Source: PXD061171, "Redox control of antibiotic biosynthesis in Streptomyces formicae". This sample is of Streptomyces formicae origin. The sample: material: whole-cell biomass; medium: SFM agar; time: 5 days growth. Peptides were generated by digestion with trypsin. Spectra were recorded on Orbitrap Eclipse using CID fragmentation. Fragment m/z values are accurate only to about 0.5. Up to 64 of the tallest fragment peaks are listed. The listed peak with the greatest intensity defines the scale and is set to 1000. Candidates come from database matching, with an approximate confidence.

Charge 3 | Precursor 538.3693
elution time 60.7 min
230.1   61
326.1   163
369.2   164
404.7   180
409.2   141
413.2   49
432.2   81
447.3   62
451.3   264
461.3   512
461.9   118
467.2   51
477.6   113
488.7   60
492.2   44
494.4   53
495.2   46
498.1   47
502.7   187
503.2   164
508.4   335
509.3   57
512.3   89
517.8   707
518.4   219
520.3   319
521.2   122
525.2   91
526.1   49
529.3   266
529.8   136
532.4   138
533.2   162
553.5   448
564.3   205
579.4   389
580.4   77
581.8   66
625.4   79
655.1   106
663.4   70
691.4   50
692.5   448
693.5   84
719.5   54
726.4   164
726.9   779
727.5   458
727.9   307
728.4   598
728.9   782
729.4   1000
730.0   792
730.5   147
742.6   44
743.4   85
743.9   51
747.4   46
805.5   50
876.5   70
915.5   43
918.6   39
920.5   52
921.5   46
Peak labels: 369.2 = b1^2, 404.7 = b2^2, 451.3 = y1, 461.3 = b3^2, 508.4 = y2, 509.3 = y2 M+1, 517.8 = b4^2, 532.4 = parent-H2O^3, 553.5 = b5^2, 579.4 = y3, 580.4 = y3 M+1, 581.8 = b6^2, 692.5 = y4, 693.5 = y4 M+1, 805.5 = y5, 876.5 = y6
Proposed peptide: [TMTpro]-K[TMTpro]ALLAGK[TMTpro] [99%]
Calculated monoisotopic mass: 1612.0857 Da
Matched intensity: 31%
Observed mass: 1612.086 Da
Residues whose order the peaks leave open: none